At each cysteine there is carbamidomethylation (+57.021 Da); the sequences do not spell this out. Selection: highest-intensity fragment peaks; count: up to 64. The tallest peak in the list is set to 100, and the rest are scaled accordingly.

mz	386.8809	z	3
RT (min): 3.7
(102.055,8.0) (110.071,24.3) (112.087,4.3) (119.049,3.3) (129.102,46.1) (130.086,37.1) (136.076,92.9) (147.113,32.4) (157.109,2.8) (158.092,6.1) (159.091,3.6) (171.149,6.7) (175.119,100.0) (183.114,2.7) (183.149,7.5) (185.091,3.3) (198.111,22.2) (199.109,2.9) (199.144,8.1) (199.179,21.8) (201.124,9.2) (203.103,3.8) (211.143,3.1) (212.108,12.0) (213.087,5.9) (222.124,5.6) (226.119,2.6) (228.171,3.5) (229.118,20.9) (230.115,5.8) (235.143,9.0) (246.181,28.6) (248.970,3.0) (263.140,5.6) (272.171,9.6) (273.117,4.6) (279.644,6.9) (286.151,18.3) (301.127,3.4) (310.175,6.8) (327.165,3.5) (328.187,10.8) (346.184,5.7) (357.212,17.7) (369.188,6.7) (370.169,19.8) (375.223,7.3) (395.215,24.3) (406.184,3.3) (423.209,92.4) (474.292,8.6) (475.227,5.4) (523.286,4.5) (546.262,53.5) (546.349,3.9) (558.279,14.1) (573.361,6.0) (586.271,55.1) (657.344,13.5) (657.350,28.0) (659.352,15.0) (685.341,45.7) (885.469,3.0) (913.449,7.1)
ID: REHYVVEVK
How sure: very strong
Modified residues: none
Elemental formula: C52H83N15O15
Calculated monoisotopic mass: 1157.6193 Da
Precursor error: +1.3 ppm
Intensity explained: 65%
Assignments:
* 102.055 = imm E
* 110.071 = imm H
* 112.087 = imm R-NH3
* 129.102 = y1-H2O
* 130.086 = y1-NH3
* 136.076 = imm Y
* 147.113 = y1
* 171.149 = internal VV-CO
* 199.144 = internal VV
* 201.124 = internal VE-CO
* 203.103 = b3-H2O²⁺
* 212.108 = b3²⁺
* 228.171 = y2-H2O
* 229.118 = internal VE
* 235.143 = internal YV-CO
* 246.181 = y2
* 263.140 = internal YV
* 286.151 = b2
* 301.127 = internal HY
* 310.175 = internal VVE-H2O
* 328.187 = internal VVE
* 357.212 = y3-H2O
* 375.223 = y3
* 395.215 = a3
* 406.184 = b3-NH3
* 423.209 = b3
* 474.292 = y4
* 558.279 = a4
* 573.361 = y5
* 586.271 = b4
* 657.344 = a5
* 685.341 = b5
* 913.449 = b7

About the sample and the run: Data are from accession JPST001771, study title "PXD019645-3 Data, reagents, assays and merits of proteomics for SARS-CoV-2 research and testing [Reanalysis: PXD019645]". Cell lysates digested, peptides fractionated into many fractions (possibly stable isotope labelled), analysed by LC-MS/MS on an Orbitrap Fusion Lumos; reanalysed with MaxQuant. The sample: material: cells. Proteolysis: trypsin. The measurements were made on Orbitrap Fusion Lumos.